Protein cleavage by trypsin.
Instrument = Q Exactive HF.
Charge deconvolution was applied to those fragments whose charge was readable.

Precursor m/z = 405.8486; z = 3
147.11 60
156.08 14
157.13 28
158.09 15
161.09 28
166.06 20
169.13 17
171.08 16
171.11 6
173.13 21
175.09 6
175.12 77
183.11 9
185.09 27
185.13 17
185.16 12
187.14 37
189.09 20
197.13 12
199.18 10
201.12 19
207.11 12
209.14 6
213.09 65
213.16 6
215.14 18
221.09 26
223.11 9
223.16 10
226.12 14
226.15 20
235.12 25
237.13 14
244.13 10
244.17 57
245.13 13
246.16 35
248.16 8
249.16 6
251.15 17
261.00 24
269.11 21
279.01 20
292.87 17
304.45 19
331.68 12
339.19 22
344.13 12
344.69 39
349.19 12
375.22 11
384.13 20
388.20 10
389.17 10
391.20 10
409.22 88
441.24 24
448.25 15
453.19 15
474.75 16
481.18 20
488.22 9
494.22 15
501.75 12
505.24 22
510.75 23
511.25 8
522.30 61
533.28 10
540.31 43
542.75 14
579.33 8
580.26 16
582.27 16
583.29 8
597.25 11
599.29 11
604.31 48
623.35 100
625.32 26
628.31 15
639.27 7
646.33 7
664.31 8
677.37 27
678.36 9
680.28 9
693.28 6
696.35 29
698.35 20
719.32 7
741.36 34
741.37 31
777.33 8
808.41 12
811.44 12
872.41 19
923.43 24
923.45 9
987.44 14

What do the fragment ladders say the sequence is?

At charge 3+, a precursor m/z of 405.8486 gives a neutral mass of 1214.524 Da.

y ions in order from the C-terminus, measured from water plus a proton (19.018):
y1 147.11: +128.09 = K
y2 244.17: +97.06 = P
y3 391.20: +147.03 = M(+15.99)
y4 505.24: +114.04 = N
y5 604.31: +99.07 = V
y6 741.37: +137.06 = H
y7 872.41: +131.04 = M
y8 987.44: +115.03 = D
Delta mass, final y ion to intact peptide (MH+): 228.09 = a gap that fits D + L/I, or E + V, or M + P, or N + N (order open)

So far the sequence reads [228.09]DMHVNM[+15.9949]PK, with masses in place of the unread parts.

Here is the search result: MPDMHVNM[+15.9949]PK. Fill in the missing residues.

The gap of 228.09 is MP, calculated 228.093.
Calculated mass 1214.525 Da; observed 1214.524 Da.

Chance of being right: 0.99
Peak labels:
147.11 y1
226.15 y2-H2O
244.17 y2
344.13 b3
391.20 y3
441.24 y4-CH4SO
488.22 y4-NH3
494.22 y8++
505.24 y4
510.75 y9-CH4SO++
540.31 y5-CH4SO
542.75 y9++
604.31 y5
677.37 y6-CH4SO
693.28 b6-H2O
741.37 y6
808.41 y7-CH4SO
872.41 y7
987.44 y8